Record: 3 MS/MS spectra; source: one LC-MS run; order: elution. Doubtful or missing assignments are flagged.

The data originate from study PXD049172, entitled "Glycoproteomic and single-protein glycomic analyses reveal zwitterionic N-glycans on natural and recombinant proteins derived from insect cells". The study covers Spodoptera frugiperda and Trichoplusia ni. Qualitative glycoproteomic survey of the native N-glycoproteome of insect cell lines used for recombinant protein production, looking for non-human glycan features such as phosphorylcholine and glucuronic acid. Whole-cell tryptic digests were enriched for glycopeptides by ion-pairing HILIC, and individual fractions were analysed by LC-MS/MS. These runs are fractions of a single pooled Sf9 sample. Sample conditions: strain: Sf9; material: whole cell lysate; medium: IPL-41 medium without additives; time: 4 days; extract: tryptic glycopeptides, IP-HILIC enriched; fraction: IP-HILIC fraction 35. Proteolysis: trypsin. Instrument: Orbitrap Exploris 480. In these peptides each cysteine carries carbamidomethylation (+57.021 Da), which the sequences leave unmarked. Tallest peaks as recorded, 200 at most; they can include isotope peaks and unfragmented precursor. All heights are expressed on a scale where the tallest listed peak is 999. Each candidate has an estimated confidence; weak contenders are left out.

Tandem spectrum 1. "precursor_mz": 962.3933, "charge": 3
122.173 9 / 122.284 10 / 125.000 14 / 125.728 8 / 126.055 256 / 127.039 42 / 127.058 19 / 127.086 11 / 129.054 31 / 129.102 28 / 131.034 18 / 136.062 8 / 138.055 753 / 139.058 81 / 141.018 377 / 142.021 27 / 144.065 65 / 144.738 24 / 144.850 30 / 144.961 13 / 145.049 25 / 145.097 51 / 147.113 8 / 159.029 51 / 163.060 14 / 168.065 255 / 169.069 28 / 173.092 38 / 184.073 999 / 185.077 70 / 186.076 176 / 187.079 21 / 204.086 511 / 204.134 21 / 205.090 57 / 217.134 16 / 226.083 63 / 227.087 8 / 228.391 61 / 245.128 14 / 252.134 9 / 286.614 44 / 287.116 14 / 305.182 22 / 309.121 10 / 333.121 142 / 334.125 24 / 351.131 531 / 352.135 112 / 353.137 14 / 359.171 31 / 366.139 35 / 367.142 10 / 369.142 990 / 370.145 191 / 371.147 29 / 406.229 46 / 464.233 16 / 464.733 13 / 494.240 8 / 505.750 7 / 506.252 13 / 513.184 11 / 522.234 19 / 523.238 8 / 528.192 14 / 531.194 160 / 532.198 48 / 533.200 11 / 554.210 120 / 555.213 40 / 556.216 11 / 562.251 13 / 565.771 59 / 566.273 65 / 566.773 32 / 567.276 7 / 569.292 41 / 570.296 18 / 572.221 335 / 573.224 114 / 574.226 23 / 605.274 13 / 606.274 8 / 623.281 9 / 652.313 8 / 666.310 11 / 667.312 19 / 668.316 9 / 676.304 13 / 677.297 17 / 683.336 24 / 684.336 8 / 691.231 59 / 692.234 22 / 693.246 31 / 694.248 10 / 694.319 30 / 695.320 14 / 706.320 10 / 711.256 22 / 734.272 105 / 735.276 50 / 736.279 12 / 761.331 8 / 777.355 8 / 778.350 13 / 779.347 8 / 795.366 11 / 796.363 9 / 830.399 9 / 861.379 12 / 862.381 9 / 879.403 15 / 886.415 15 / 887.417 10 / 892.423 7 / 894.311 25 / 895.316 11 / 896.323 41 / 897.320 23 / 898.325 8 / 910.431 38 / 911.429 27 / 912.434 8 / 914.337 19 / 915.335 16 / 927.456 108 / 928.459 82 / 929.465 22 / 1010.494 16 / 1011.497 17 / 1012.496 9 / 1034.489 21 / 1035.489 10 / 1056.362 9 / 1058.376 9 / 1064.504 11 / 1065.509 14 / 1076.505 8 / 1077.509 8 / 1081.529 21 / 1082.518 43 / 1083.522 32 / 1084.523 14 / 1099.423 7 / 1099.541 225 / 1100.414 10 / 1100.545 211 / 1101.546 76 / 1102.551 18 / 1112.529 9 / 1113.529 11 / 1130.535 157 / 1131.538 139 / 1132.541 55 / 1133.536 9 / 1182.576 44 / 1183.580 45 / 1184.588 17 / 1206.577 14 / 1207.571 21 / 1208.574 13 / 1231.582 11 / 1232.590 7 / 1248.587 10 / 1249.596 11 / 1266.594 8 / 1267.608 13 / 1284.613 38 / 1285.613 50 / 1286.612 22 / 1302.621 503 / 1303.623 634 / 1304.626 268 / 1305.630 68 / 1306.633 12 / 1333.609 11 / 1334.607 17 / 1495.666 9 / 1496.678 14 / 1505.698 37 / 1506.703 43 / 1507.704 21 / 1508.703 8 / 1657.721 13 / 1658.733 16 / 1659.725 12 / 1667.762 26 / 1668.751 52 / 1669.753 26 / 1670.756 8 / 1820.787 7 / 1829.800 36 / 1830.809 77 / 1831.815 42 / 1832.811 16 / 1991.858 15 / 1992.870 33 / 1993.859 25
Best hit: ATPFN[Glycan:HexNAc4Hex6]YTTGK at M+1
Assignment confidence: 0.90
Other candidates: none in contention
What each peak is: 129.102: y(1)-H2O; 138.055: ox HexNAc fragment; 139.058: ox HexNAc fragment iso1; 144.065: ox HexNAc fragment; 145.097: a(2); 168.065: ox HexNAc-2H2O; 169.069: ox HexNAc-2H2O iso1; 173.092: b(2); 186.076: ox HexNAc-H2O; 187.079: ox HexNAc-H2O iso1; 204.086: ox HexNAc; 204.134: y(2); 205.090: ox HexNAc iso1; 305.182: y(3); 359.171: internal-PFN; 366.139: ox HexHexNAc; 367.142: ox HexHexNAc iso1; 406.229: y(4); 464.233: y(8)++; 464.733: y(8)++ iso1; 522.234: internal-PFNY; 523.238: internal-PFNY iso1; 528.192: ox Hex2HexNAc; 569.292: y(5); 570.296: y(5) iso1; 623.281: internal-PFNYT; 666.310: y(6)-NH3; 667.312: y(6)-NH3 iso1; 668.316: y(6)-NH3 iso2; 676.304: b(6)-H2O; 677.297: b(6)-NH3; 683.336: y(6); 684.336: y(6) iso1; 694.319: b(6); 695.320: b(6) iso1; 795.366: b(7); 796.363: b(7) iso1; 910.431: y(8)-NH3; 911.429: y(8)-NH3 iso1; 912.434: y(8)-NH3 iso2; 927.456: y(8); 928.459: y(8) iso1; 929.465: y(8) iso2; 1010.494: y(9)-H2O; 1011.497: y(9)-H2O iso1; 1012.496: y(9)-H2O iso2; 1099.541: Y0; 1100.545: Y0 iso1; 1101.546: Y0 iso2; 1102.551: Y0 iso3; 1302.621: Y1; 1303.623: Y1 iso1; 1304.626: Y1 iso2; 1305.630: Y1 iso3; 1505.698: Y2; 1506.703: Y2 iso1; 1507.704: Y2 iso2; 1508.703: Y2 iso3; 1667.762: Y3; 1668.751: Y3 iso1; 1669.753: Y3 iso2; 1670.756: Y3 iso3; 1829.800: Y4; 1830.809: Y4 iso1; 1831.815: Y4 iso2; 1832.811: Y4 iso3; 1991.858: Y5; 1992.870: Y5 iso1; 1993.859: Y5 iso2

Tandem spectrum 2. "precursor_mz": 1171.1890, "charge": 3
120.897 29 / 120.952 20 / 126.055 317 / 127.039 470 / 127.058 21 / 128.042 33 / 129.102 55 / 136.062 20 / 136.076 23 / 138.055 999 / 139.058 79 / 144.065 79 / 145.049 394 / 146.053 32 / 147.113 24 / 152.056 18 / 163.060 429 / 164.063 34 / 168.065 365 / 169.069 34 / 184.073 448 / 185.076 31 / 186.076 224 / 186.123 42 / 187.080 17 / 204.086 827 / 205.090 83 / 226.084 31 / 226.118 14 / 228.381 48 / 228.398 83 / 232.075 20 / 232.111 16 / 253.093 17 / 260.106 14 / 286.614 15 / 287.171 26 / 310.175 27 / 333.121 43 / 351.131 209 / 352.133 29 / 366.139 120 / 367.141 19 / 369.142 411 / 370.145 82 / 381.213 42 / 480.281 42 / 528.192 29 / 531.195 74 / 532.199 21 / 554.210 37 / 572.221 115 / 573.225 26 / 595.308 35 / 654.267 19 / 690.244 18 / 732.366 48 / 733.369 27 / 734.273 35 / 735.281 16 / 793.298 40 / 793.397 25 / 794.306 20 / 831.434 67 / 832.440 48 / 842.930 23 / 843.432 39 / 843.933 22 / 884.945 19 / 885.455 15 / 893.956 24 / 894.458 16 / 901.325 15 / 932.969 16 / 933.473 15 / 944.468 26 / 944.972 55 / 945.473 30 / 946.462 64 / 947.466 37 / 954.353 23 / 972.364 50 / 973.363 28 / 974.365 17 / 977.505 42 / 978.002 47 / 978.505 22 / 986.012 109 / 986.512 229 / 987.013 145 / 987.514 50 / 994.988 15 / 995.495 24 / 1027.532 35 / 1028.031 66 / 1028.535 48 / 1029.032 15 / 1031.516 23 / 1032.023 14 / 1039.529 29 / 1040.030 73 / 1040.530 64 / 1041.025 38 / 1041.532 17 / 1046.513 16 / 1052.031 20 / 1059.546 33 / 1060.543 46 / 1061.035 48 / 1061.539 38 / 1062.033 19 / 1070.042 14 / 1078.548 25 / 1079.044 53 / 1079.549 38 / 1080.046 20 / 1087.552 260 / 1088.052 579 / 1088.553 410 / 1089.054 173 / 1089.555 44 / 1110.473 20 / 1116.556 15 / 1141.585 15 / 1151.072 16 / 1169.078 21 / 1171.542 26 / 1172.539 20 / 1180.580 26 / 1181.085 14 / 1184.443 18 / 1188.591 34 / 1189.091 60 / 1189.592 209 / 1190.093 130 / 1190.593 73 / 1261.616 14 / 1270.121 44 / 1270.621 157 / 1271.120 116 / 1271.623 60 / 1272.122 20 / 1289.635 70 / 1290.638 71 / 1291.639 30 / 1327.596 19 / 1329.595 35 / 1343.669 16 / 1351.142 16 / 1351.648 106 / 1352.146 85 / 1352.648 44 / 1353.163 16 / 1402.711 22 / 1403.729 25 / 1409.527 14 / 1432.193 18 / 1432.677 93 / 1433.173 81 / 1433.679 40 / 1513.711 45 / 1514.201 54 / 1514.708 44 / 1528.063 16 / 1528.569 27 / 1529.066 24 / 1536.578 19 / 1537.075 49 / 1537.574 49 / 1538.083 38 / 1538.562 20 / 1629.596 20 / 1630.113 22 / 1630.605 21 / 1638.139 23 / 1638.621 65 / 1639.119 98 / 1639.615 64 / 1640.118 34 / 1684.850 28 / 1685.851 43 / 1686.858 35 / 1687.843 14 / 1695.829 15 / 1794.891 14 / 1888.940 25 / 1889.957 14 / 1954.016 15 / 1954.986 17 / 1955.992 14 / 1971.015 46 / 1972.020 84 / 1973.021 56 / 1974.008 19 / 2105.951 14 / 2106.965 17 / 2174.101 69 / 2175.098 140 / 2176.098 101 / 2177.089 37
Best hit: GKTPAN[Glycan:HexNAc2Hex7]LTEIDVHDVAYK
Assignment confidence: 0.90
Other candidates: none in contention
What each peak is: 129.102: y(1)-H2O; 136.076: imm(Y); 138.055: ox HexNAc fragment; 139.058: ox HexNAc fragment iso1; 144.065: ox HexNAc fragment; 147.113: y(1); 168.065: ox HexNAc-2H2O; 169.069: ox HexNAc-2H2O iso1; 186.076: ox HexNAc-H2O; 186.123: b(2); 187.080: ox HexNAc-H2O iso1; 204.086: ox HexNAc; 205.090: ox HexNAc iso1; 287.171: b(3); 310.175: y(2); 366.139: ox HexHexNAc; 367.141: ox HexHexNAc iso1; 381.213: y(3); 480.281: y(4); 528.192: ox Hex2HexNAc; 595.308: y(5); 732.366: y(6); 733.369: y(6) iso1; 831.434: y(7); 832.440: y(7) iso1; 842.930: y(15)++; 843.432: y(15)++ iso1; 843.933: y(15)++ iso2; 884.945: y(16)-NH3++; 946.462: y(8); 947.466: y(8) iso1; 986.012: Y0++; 986.512: Y0++ iso1; 987.013: Y0++ iso2; 987.514: Y0++ iso3; 1059.546: y(9); 1087.552: Y1++; 1088.052: Y1++ iso1; 1088.553: Y1++ iso2; 1089.054: Y1++ iso3; 1188.591: y(10); 1189.091: Y2++; 1270.121: Y3++; 1289.635: y(11); 1290.638: y(11) iso1; 1291.639: y(11) iso2; 1402.711: y(12); 1684.850: y(15); 1685.851: y(15) iso1; 1686.858: y(15) iso2; 1971.015: Y0; 1972.020: Y0 iso1; 1973.021: Y0 iso2; 1974.008: Y0 iso3; 2174.101: Y1; 2175.098: Y1 iso1; 2176.098: Y1 iso2; 2177.089: Y1 iso3

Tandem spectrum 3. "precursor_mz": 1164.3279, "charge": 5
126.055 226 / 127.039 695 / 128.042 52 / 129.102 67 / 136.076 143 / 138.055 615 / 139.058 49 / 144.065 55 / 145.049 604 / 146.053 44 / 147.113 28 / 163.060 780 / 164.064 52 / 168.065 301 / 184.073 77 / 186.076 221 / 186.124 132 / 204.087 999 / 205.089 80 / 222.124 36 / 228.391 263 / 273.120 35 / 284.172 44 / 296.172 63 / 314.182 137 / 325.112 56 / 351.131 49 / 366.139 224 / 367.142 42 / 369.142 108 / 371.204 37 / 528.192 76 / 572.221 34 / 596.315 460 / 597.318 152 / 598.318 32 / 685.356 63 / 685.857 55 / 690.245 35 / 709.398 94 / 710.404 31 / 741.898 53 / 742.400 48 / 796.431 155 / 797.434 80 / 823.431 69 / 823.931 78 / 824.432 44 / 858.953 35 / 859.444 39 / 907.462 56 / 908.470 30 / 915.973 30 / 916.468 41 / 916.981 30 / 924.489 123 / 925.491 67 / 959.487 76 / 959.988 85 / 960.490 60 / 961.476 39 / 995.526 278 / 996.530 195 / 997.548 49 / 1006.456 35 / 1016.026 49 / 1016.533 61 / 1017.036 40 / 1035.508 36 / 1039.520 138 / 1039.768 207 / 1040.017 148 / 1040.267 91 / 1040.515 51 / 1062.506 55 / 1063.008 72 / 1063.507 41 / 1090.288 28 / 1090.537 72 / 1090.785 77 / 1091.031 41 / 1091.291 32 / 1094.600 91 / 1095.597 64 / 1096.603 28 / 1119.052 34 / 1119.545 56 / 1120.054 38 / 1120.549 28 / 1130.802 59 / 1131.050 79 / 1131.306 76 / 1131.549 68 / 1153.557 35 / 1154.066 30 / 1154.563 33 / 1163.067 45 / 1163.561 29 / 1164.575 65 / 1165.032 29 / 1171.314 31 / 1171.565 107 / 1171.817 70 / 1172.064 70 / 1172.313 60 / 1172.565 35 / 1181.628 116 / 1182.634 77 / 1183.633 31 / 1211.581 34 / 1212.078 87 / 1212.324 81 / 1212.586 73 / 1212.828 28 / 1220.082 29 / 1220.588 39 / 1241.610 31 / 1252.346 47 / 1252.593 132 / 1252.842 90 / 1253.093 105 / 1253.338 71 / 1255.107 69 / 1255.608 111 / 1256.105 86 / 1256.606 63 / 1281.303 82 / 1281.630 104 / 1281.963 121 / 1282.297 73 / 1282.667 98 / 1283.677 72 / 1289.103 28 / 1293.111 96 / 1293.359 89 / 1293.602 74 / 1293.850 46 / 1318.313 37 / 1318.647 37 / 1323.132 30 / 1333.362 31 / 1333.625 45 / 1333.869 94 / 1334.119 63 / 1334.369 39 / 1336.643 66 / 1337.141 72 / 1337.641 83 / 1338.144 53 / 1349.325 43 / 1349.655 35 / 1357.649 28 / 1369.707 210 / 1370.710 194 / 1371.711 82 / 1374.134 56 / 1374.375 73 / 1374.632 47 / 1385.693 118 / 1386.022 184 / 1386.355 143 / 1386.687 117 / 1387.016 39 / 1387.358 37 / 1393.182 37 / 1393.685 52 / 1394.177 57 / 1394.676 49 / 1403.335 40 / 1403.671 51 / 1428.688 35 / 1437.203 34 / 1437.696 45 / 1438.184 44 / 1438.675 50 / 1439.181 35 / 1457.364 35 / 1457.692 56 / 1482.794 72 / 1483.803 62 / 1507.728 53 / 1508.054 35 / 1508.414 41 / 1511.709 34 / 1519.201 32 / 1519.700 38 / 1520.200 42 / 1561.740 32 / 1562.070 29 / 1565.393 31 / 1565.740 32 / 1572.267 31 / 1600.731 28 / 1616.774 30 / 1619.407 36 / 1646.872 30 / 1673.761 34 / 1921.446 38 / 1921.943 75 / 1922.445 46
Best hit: unknown